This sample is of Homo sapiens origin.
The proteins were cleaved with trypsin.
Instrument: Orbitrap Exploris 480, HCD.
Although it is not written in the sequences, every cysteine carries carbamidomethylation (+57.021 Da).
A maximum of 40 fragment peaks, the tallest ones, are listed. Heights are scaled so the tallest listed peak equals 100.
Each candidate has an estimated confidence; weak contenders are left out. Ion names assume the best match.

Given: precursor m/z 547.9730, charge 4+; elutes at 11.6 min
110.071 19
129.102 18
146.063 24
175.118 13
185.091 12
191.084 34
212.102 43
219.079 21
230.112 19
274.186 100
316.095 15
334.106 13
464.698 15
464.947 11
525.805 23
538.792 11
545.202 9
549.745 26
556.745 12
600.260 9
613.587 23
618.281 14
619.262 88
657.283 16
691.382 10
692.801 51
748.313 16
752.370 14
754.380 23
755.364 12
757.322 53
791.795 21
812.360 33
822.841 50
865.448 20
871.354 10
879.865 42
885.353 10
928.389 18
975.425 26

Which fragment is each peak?
Imm-H at 110.071, y1+ at 175.118, a2+ at 191.084, int. PN at 212.102, b2+ at 219.079, y2+ at 274.186, b3-H2O+ at 316.095, b3+ at 334.106, y16++++ at 464.698, y16++++ 13C at 464.947, b5+ at 545.202, y9++ at 556.745, y10++ at 600.260, y5+ at 618.281, y16+++ at 619.262, y11++ at 657.283, y12++ at 692.801, y13-H2O++ at 748.313, y13++ at 757.322, y7+ at 812.360, y14++ at 822.841, y15-NH3++ at 871.354, y15++ at 879.865, y16++ at 928.389, y8+ at 975.425

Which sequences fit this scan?
MSDPNMEANSHYGHNDDVR (prob. 99%)